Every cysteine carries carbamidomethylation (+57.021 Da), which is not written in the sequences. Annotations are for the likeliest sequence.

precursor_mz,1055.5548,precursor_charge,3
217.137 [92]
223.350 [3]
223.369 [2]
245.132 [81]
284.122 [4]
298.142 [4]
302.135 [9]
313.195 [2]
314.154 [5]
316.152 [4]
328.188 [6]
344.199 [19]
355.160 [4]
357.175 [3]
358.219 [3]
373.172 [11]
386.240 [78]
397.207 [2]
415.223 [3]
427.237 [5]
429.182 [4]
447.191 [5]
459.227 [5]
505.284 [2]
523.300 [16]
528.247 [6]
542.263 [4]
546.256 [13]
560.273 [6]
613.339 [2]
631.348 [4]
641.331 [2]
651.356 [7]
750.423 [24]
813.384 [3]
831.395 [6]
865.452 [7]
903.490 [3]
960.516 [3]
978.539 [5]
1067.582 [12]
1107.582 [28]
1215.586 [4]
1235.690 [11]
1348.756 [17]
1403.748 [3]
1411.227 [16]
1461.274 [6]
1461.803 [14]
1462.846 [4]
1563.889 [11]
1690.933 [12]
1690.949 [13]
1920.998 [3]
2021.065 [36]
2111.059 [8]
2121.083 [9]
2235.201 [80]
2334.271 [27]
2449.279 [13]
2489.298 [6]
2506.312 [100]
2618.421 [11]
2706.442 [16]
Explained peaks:
217.137  a2
245.132  b2
284.122  internal VDS-H2O
298.142  internal DSL-H2O
302.135  internal VDS
316.152  internal DSL
328.188  internal LVD
344.199  b3
373.172  internal DSLG
386.240  y4
459.227  b4
523.300  y5
528.247  b5-H2O
546.256  b5
641.331  b6-H2O
651.356  y6
750.423  y7
813.384  b8-H2O
831.395  b8
865.452  y8
903.490  y17 2+
960.516  y18 2+
978.539  y9
1067.582  y20 2+
1107.582  y10
1235.690  y11
1348.756  y12
1411.227  y27 2+
1690.949  y16
2021.065  y19
2235.201  y21
2334.271  y22
2449.279  y23
2489.298  y24-NH3
2506.312  y24
2706.442  y26
Best candidate: MLVDSLGDVTITNDGATILKEIDVQHPAAK, very strong
PTMs: none
Mass error: -0.3 ppm
Matched intensity: 84%
Bond coverage: 22 of 29
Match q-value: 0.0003
Residues whose order the peaks leave open: M1-L2, G15-I18, P27-K30

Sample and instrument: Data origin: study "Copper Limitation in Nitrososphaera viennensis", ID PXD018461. The material is from Nitrososphaera viennensis EN76. Recorded for this sample: strain: EN76; material: cells; treatment: copper limitation (TETA chelator); time: 13 days; extract: TRIzol protein extract. Proteolysis: trypsin. The instrument was Q Exactive Plus. Processing: isotope clusters collapsed and converted to charge 1; other peaks left as measured.